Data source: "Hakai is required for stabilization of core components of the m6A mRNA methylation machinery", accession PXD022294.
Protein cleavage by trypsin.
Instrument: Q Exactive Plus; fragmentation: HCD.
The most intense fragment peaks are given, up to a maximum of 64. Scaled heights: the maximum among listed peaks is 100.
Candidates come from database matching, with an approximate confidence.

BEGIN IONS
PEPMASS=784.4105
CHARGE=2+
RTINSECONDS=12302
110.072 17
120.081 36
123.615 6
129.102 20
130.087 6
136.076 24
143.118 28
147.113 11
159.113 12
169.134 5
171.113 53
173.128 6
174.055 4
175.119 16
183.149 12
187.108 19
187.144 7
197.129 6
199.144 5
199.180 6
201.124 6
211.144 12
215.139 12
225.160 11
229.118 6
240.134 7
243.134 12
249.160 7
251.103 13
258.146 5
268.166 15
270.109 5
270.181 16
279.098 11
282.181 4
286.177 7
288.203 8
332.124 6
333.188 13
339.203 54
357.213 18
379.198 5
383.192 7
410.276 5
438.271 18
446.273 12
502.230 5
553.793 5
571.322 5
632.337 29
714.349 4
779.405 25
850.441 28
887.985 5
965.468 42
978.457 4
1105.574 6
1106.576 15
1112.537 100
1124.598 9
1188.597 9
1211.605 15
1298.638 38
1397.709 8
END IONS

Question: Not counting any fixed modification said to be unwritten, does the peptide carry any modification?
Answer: Modifications to report: none.

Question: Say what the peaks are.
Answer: {"y1 +R": 175.119, "y3 +GT": 333.188, "y4 +I": 446.273, "y6 +GE": 632.337, "y7 +F": 779.405, "y8 +A": 850.441, "y9 +D": 965.468, "y10 +F": 1112.537, "y11 +V": 1211.605, "y12 +S": 1298.638, "y13 +V": 1397.709, "b2 +AV": 171.113, "b3 +V": 270.181, "b4 +S": 357.213, "b4-H2O": 339.203, "b5-H2O": 438.271, "a2": 143.118, "int. VS-CO": 159.113, "int. VS": 187.108, "int. VV": 199.144, "int. EI-CO": 215.139, "int. EI": 243.134, "int. VVS-H2O": 268.166, "int. VVS": 286.177, "imm. F": 120.081}

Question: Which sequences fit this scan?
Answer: AVVSVFDAFGEIGTR
Probability: 99%

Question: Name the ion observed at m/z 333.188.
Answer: m/z 333.188 corresponds to y3, i.e. the last 3 residues (GTR), charge 1+.

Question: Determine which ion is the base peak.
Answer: m/z 1112.537 is assigned as y10, that is, the last 10 residues (FDAFGEIGTR), charge 1+.

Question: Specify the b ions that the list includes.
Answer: b2, b3 and b4.